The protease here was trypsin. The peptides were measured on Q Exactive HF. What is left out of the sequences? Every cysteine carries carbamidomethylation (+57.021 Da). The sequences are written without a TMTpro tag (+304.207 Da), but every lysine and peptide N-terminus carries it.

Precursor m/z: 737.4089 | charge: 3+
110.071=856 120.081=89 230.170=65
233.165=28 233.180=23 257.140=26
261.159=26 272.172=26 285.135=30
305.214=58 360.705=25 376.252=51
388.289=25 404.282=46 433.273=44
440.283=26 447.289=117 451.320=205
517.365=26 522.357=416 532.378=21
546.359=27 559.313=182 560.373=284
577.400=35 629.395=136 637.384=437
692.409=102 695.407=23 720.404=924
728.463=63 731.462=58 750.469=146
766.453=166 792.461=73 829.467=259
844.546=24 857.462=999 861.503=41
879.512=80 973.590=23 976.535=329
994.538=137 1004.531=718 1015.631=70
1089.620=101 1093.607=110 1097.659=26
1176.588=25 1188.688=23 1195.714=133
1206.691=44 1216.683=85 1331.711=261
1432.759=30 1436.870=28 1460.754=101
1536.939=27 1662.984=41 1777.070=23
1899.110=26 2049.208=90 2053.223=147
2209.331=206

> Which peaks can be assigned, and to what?
mz,ion
451.320,y1 +K
522.357,y2 +A
637.384,y3 +N[+0.9840]
750.469,y4 +L
879.512,y5 +E
994.538,y6 +D
1093.607,y7 +V
1206.691,y8 +I
376.252,b1 +A
447.289,b2 +A
560.373,b3 +L
720.404,b4 +C
857.462,b5 +H
1004.531,b6 +F
559.313,b7 2+ +I
1216.683,b8 +V
1331.711,b9 +D
1460.754,b10 +E
861.503,y5-H2O
976.535,y6-H2O
1188.688,y8-H2O
532.378,a3
692.409,a4
829.467,a5
1432.759,a10
233.165,int FI-CO
257.140,int HF-CO
261.159,int FI
285.135,int HF
110.071,immonium H
120.081,immonium F
305.214,whole tag

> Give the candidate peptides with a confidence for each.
{"AALCHFIVDELN[+0.9840]AK": 0.99}

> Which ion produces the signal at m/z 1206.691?
It is y8 at m/z 1206.691: the last 8 residues (IVDELNAK), charge 1+.

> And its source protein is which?
Beta-soluble NSF attachment protein (Napb, P85969), residues 208 to 221.